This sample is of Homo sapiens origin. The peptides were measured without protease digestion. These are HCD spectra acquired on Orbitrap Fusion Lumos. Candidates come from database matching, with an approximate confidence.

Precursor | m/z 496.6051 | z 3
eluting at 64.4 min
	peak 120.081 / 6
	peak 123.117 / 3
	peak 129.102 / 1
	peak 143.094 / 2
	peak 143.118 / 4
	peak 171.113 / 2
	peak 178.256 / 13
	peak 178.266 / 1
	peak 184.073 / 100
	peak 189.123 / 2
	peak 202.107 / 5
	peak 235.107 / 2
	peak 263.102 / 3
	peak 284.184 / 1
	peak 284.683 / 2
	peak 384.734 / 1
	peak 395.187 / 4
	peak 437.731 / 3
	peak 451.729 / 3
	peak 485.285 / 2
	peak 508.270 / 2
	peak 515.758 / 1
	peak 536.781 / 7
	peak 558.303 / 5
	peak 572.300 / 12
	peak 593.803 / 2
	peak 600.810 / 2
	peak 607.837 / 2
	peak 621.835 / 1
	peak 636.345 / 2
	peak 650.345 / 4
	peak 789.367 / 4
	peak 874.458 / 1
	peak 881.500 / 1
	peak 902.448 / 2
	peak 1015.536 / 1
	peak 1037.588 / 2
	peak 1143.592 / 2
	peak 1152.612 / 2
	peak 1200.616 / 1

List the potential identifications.
FDNKFHIIGAVGIG
Est. probability: 99%
Alternative assignments: none found

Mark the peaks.
572.300 b10++ | 536.781 b9++ | 120.081 imm F | 650.345 b12++ | 789.367 b6 | 395.187 b6++ | 263.102 b2 | 451.729 b7++ | 902.448 b7 | 1143.592 b10 | 235.107 a2 | 171.113 y2-H2O | 189.123 y2 | 508.270 b8++ | 621.835 b11++ | 1015.536 b8 | 874.458 a7

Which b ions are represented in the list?
b2, b6, b7, b8, b9, b10, b11 and b12.

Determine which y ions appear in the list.
y2.

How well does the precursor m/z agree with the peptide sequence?
Taking 496.6050 as the calculated m/z, the error equals +0.1 ppm.